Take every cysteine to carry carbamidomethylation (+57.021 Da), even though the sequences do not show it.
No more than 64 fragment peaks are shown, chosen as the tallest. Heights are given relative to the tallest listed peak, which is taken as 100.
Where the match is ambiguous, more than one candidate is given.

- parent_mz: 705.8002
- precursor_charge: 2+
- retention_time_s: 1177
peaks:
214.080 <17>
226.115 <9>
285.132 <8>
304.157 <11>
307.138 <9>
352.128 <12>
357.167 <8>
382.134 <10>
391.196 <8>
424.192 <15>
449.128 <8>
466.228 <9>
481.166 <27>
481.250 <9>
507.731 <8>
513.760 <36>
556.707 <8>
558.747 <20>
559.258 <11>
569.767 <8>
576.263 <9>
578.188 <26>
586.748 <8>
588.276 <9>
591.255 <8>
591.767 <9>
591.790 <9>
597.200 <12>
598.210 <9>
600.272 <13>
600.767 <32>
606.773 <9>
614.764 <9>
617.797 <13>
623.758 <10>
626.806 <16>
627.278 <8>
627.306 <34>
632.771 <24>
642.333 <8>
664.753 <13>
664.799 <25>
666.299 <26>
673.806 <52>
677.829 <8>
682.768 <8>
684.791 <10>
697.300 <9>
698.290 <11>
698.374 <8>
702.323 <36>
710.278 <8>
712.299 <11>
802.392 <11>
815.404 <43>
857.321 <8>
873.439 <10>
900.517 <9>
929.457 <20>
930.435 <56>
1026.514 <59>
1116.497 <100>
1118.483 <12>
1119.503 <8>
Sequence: FM[+15.9949]GEDLNFHER
Posterior probability: 99%
Bonds covered: 7 of 10
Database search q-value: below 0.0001
Observed mass: 1409.586 Da
Stretches of unproven order: F1-M2, F8-H9, E10-R11
Assigned peaks:
ion	m/z
y2	304.157
y4	588.276
y5	702.323
y6	815.404
y7	930.435
y9	1116.497
y9²⁺	558.747
b3	352.128
b4	481.166
y3-NH3	424.192
y10-NH3²⁺	623.758
b5-H2O	578.188
internal M[+15.9949]GED	449.128

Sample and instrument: Experimental condition: organism: Macaca fascicularis; material: sperm. enzyme=trypsin. Spectrometer: timsTOF Pro.